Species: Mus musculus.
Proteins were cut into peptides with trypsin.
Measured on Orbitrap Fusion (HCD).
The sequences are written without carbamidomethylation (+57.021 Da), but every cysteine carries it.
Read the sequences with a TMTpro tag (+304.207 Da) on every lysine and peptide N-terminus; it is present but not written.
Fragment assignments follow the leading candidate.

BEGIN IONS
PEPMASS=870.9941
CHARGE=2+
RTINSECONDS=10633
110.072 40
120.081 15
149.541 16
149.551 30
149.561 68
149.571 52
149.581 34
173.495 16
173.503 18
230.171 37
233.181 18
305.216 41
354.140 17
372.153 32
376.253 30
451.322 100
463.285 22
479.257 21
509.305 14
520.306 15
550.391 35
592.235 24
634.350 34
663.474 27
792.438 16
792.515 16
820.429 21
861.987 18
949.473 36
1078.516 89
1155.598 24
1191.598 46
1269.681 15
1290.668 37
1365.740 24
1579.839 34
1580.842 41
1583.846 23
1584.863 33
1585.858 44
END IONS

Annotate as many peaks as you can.
451.32 [y1]; 550.39 [y2]; 663.47 [y3]; 792.52 [y4]; 1365.74 [y9]; 376.25 [b1]; 463.29 [b2]; 520.31 [b3]; 634.35 [b4]; 820.43 [b5]; 949.47 [b6]; 1078.52 [b7]; 1191.60 [b8]; 1290.67 [b9]; 792.44 [a5]; 861.99 [precursor-18^2]; 305.22 [tag ion]

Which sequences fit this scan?
ASGNWEELVK [0.99]

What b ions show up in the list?
b1, b2, b3, b4, b5, b6, b7, b8 and b9.

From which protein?
Clathrin heavy chain 1 (Cltc, Q68FD5), residues 1146 to 1155; it is shared, with other genes numbering 1.

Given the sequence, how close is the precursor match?
The computed m/z is 870.9924; the error is therefore +1.9 ppm.

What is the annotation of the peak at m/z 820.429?
You are looking at b5 at m/z 820.429, which corresponds to the first 5 residues (ASGNW), charge 1+.